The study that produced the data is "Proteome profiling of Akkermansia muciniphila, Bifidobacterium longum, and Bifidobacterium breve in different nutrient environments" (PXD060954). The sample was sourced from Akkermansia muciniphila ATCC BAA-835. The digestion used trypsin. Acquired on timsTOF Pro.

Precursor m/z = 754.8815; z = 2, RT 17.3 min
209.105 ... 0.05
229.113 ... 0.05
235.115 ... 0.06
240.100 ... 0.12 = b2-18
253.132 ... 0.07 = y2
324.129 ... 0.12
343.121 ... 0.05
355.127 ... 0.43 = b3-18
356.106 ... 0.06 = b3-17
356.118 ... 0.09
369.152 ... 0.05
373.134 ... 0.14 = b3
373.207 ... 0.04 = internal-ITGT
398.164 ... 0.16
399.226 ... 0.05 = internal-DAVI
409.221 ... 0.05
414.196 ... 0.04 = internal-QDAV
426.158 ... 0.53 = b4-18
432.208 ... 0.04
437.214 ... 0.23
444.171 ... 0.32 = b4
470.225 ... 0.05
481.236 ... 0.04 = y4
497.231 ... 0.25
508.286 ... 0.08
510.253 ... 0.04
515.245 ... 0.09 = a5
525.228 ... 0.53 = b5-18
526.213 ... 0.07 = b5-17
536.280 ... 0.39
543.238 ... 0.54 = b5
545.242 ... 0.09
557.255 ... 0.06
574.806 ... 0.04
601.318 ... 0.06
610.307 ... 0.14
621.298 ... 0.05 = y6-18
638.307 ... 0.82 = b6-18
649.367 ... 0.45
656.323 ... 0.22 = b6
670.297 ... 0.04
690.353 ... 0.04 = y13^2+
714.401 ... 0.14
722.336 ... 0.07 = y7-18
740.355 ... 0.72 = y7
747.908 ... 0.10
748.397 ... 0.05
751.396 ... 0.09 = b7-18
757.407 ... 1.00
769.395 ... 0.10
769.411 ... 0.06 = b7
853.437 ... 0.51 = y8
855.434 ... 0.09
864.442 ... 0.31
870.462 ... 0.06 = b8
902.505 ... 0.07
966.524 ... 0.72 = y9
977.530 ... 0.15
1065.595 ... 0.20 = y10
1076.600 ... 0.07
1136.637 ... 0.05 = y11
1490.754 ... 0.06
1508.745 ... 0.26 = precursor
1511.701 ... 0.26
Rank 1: EQDAVIITGTIDPH (confidence 99%)
Modified residues: none | Formula: C65H105N17O24 | Theoretical neutral mass: 1507.7518 Da | Precursor error: -2.2 ppm | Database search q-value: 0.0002 | From protein: Uncharacterized protein (Amuc_1569, B2ULK3) | Position in protein: 144-157 | Precursor neutral mass: 1507.748 Da | Termini: one end was not made by the enzyme